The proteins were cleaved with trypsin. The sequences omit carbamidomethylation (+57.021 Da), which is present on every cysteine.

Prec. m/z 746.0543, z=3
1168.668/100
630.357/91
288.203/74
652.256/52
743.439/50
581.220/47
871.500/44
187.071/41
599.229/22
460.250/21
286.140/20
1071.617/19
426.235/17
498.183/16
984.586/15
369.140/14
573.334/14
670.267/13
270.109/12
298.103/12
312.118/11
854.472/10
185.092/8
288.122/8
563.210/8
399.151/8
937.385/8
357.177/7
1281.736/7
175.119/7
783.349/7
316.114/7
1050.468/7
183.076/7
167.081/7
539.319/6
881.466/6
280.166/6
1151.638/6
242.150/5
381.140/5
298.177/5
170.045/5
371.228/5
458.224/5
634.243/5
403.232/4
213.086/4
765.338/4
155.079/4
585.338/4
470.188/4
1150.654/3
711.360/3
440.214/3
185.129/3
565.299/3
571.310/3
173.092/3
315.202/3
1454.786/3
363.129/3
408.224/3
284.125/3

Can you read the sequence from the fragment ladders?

Converting the precursor at m/z 746.0543 (3+) to neutral mass gives 2235.141 Da.

y series from the C-terminal end, starting value H2O + H+ (19.018):
y1 175.119: +156.101 = R
y2 288.203: +113.084 = L/I
y3 403.232: +115.029 = D
y4 460.250: +57.018 = G
y5 573.334: +113.084 = L/I
y6 630.357: +57.023 = G
y7 743.439: +113.082 = L/I
y8 871.500: +128.061 = Q
y9 984.586: +113.086 = L/I
y10 1071.617: +87.031 = S
y11 1168.668: +97.051 = P
From the last y ion to the intact peptide (MH+): 1067.48 = a gap that this step does not resolve

b ions in order from the N-terminus, measured from a proton (1.007):
b(n) 183.076: +182.069 = a gap that this step does not resolve
b(n) 312.118: +129.042 = E
b(n) 369.140: +57.022 = G
b(n) 498.183: +129.043 = E
b(n) 599.229: +101.046 = T
b(n) 670.267: +71.038 = A
b(n) 783.349: +113.082 = L/I

Given the precursor mass, the b ion at 783.349 and the y ion at 1168.668 break bonds that are 285.14 apart: possibly E + R, or V + W (order not shown)

Result: <gap 182.069>EGETAL<gap 285.14>PSLQLGLGDLR, incomplete where a mass is shown. Mass does not tell L from I, so L stands for either.

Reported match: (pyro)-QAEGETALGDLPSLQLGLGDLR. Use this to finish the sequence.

182.069: (pyro)-QA, 182.069 by calculation
285.14: GDL, 285.132 by calculation
The peptide's calculated mass is 2235.138 Da.

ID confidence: high, 99%
What each peak is: 155.08 a2, 167.08 internal PS-H2O, 173.09 internal TA, 175.12 y1, 183.08 b2, 185.09 internal PS, 185.13 internal AL, 187.07 internal EG, 242.15 internal LQ, 280.17 internal LPS-H2O, 284.13 a3, 286.14 internal LGD, 288.20 y2, 298.10 internal EGE-H2O, 298.18 internal LPS, 312.12 b3, 316.11 internal EGE, 357.18 internal ALGD, 369.14 b4, 403.23 y3, 426.24 internal PSLQ, 460.25 y4, 470.19 a5, 498.18 b5, 539.32 internal PSLQL, 573.33 y5, 581.22 b6-H2O, 599.23 b6, 630.36 y6, 652.26 b7-H2O, 670.27 b7, 743.44 y7, 765.34 b8-H2O, 783.35 b8, 854.47 y8-NH3, 871.50 y8, 937.39 b10-H2O, 984.59 y9, 1050.47 b11-H2O, 1071.62 y10, 1150.65 y11-H2O, 1151.64 y11-NH3, 1168.67 y11